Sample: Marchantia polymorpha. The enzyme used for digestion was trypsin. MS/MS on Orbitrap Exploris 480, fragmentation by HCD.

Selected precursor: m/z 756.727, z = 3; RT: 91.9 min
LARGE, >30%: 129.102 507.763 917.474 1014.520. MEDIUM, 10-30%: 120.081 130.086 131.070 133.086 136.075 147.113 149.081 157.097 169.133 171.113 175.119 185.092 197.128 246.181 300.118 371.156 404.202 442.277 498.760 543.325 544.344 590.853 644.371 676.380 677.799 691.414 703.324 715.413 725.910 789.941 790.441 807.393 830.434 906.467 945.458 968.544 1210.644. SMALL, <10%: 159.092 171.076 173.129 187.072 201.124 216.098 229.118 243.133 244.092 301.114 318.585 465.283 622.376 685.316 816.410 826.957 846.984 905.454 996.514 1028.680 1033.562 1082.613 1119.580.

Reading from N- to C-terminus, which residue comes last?
R (arginine).

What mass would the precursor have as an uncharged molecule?
The expression (m/z − 1.00728) × 3 evaluates to 2267.159 Da.

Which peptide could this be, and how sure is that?
STATNVEIELPVPSDATTPAVR
Match confidence: 0.99
Next best: none close

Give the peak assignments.
m/z 175.119: y1
m/z 442.277: y4
m/z 543.325: y5
m/z 644.371: y6
m/z 715.413: y7
m/z 830.434: y8
m/z 917.474: y9
m/z 1014.520: y10
m/z 507.763: y10++
m/z 1210.644: y12
m/z 703.324: b7
m/z 816.410: b8
m/z 945.458: b9
m/z 996.514: y10-H2O
m/z 498.760: y10-H2O++
m/z 171.076: b2-H2O
m/z 685.316: b7-H2O
m/z 300.118: internal-PSD
m/z 371.156: internal-PSDA